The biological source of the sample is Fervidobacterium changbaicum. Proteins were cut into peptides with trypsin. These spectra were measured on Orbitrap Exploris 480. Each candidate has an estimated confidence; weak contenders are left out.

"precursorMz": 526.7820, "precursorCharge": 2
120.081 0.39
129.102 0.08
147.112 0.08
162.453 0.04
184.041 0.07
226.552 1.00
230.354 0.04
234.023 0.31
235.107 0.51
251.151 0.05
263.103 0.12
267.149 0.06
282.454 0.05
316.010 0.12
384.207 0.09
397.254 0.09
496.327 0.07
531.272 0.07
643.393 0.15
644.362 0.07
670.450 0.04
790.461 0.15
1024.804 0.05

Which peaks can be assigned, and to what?
y1+ = 147.112, y3+ = 397.254, y4+ = 496.327, y5+ = 643.393, y6+ = 790.461, b2+ = 263.103, y1-H2O+ = 129.102, a2+ = 235.107, internal HI = 251.151, internal FFVH = 531.272, immonium F = 120.081

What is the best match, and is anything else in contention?
DFFFVHIK
Confidence: 0.99

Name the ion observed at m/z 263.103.
The ion observed at m/z 263.103 is b2+. It represents the first 2 residues (DF), charge 1+.

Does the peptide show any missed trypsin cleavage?
It has none.

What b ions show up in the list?
b2.

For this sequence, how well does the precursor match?
Using the theoretical m/z of 526.7818, one obtains an error of +0.3 ppm.